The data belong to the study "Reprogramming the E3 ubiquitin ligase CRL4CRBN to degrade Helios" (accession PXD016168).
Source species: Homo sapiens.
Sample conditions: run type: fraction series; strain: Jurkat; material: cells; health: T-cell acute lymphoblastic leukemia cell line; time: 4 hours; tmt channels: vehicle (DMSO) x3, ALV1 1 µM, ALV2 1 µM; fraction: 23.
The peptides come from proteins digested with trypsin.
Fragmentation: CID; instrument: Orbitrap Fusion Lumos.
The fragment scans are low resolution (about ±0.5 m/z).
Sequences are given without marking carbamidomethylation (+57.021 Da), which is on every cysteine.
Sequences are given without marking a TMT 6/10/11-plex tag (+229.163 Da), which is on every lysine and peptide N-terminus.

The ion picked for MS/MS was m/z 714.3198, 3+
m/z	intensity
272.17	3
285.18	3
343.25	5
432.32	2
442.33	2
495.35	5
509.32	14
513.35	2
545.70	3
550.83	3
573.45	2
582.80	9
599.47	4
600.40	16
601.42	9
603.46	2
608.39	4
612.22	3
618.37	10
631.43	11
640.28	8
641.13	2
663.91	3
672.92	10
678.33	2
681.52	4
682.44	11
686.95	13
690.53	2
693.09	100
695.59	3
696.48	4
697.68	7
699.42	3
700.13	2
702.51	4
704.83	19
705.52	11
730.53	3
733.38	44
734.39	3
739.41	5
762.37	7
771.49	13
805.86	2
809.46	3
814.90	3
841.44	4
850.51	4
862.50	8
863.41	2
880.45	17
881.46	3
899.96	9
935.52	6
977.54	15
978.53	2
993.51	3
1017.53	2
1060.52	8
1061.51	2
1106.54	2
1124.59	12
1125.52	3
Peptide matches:
1. GESDDFHM(ox)DFDSAVAPR (99%)
Modified residues: oxidation on M8; Formula: C88[13C]4H134N23[15N]O33S; Precursor error: +0.2 ppm; Taxon: Homo sapiens
Fragment matches: 272.17 -> y2 | 343.25 -> y3 | 442.33 -> y4 | 495.35 -> y5-H2O | 509.32 -> b7(2+) | 513.35 -> y5 | 582.80 -> b8(2+) | 600.40 -> y6 | 618.37 -> b4 | 631.43 -> y11(2+) or b9-H2O(2+) | 640.28 -> b9(2+) | 704.83 -> y12(2+) or b10-H2O(2+) | 733.38 -> b5 | 734.39 -> b5 M+1 | 771.49 -> b11(2+) | 814.90 -> b12(2+) | 841.44 -> b13-H2O(2+) | 850.51 -> b13(2+) | 862.50 -> y8 | 863.41 -> y8 M+1 | 880.45 -> b6 | 881.46 -> b6 M+1 | 899.96 -> b14(2+) | 935.52 -> b15(2+) | 977.54 -> y9 | 978.53 -> y9 M+1 | 1017.53 -> b7 | 1124.59 -> y10 | 1125.52 -> y10 M+1